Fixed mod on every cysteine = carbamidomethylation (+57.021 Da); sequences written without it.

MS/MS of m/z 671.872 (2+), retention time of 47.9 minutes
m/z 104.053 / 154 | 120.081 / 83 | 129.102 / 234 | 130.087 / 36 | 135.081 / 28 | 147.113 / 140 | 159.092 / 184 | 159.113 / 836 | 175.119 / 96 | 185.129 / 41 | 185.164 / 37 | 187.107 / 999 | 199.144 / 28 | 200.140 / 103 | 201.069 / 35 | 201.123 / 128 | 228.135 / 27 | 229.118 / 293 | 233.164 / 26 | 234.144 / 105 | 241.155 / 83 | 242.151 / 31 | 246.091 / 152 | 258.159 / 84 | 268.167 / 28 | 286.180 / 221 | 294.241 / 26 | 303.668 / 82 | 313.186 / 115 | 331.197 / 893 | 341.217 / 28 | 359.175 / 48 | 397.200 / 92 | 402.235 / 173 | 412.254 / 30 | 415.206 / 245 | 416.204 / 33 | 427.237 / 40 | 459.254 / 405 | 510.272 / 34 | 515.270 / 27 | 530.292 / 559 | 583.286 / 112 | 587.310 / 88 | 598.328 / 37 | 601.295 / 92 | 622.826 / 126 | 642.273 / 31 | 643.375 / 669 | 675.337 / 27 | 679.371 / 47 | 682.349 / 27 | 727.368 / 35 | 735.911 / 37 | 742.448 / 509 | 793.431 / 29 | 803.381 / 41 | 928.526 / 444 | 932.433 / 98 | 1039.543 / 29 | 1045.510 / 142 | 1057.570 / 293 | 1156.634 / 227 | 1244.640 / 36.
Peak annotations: y1 +K at 147.113; y2 +S at 234.144; y3 +P at 331.197; y4 +A at 402.235; y5 +G at 459.254; y6 +A at 530.292; y7 +L at 643.375; y8 +V at 742.448; y9 +W at 928.526; y10 +E at 1057.570; y11 +V at 1156.634; b2 +SV at 187.107; b3 +V at 286.180; b5 +EW at 601.295; y1-H2O at 129.102; y1-NH3 at 130.087; y3-H2O at 313.186; y10-H2O at 1039.543; b3-H2O at 268.167; b5-H2O at 583.286; b6-H2O at 682.349; a2 at 159.113; LA internal at 185.129; VV internal at 199.144; VE-CO internal at 201.123; VE internal at 229.118; LAG internal at 242.151; VLAG internal at 341.217; immonium W at 159.092
Putative IDs: {"SVVEWVLAGAPSK": "99%"}
Modifications: none; Bond coverage: 11 of 12; Precursor neutral mass: 1341.729 Da

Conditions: In terms of species, the sample is from Burkholderia sp. H5.7(2011). Experimental condition: strain: SRS-46; genome: SAMN08567954; material: cells; treatment: untreated (no uranium); dose: 0 µM uranium; time: 1 day; medium: 4 M medium with 0.04% yeast extract. The proteins had been digested by trypsin. The data come from Q Exactive.